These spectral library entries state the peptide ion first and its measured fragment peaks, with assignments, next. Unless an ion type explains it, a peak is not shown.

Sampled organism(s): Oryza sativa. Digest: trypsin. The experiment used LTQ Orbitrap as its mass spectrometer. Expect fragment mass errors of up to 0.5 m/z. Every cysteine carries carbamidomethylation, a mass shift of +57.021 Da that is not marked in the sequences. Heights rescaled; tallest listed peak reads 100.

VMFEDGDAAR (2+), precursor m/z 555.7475
175.10 1 y1
203.12 13 a2
230.99 14 b2
246.17 2 y2
317.28 5 y3
378.12 2 b3
432.05 4 y4
440.85 22 y8++
489.29 12 y5 or b4-H2O
506.39 8 y9++
546.67 3 precursor-H2O++
604.32 27 y6
605.42 3 y6 13C
622.18 5 b5
623.21 2 b5 13C
733.25 36 y7
794.26 2 b7
880.41 100 y8
881.39 23 y8 13C
936.26 2 b9
Confidence: 99%

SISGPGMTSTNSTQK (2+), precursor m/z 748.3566
463.29 3 y4
481.30 4 b6-H2O
576.28 30 y11++
604.74 23 y12++
639.35 22 y13-H2O++
648.21 100 y13++
678.34 7 y6
713.35 4 b8-H2O
739.12 34 precursor-H2O++
765.23 16 y7
866.33 30 y8
997.26 6 y9
1054.25 4 y10
1151.48 11 y11
1152.32 2 y11 13C
1208.47 5 y12
Confidence: 99%

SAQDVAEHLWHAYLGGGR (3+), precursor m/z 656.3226
271.15 7 y3-H2O
328.19 9 y4-H2O
346.22 14 y4
402.27 14 b4
459.19 9 y5
483.21 32 b5-H2O
501.26 6 b5
508.89 10 y9++
622.37 50 y6
627.53 12 y17+++
634.01 50 y11++
637.83 43 b11++
673.46 51 b12++
693.55 51 y7
698.17 50 y12++
701.51 7 b7
733.85 100 y13++
783.88 33 y14++
811.70 22 b14++
840.84 74 y15++
905.13 33 y16++
951.32 6 b9
1137.62 7 b10
Confidence: 99%

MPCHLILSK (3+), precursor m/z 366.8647
323.40 4 y8+++
347.33 3 y3
436.00 6 y7++
475.48 3 y8-H2O++
484.52 100 y8++
526.26 2 b4
Confidence: 99%

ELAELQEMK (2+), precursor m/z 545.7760
215.09 4 a2
225.00 3 b2-H2O
243.13 3 b2
277.99 7 y2
314.04 10 b3
407.18 28 y3
415.68 8 y7-H2O++
424.93 68 y7++
517.23 2 y4-H2O
535.35 46 y4
630.26 3 y5-H2O
631.28 5 y5-NH3
648.27 100 y5
666.15 10 b6-H2O
777.29 22 y6
848.44 20 y7
Confidence: 99%

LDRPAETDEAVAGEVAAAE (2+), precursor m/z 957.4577
361.21 6 y4
385.37 4 b3
460.28 9 y5
682.46 9 b6
683.36 5 b6 13C
717.42 20 y8
777.57 16 b15++
783.27 9 b7
812.88 38 b16++
816.37 7 y9
834.53 50 y17-H2O++
848.55 75 b17++
884.02 100 b18++
898.63 22 b8
1027.49 11 b9
1098.49 22 b10
1197.55 90 b11
1198.69 27 b11 13C
1232.48 5 y13
1268.68 45 b12
1269.73 9 b12 13C
1325.60 7 b13
1454.72 37 b14
1529.57 17 y16
1553.70 48 b15
1554.63 9 b15 13C
1624.89 13 b16
Confidence: 99%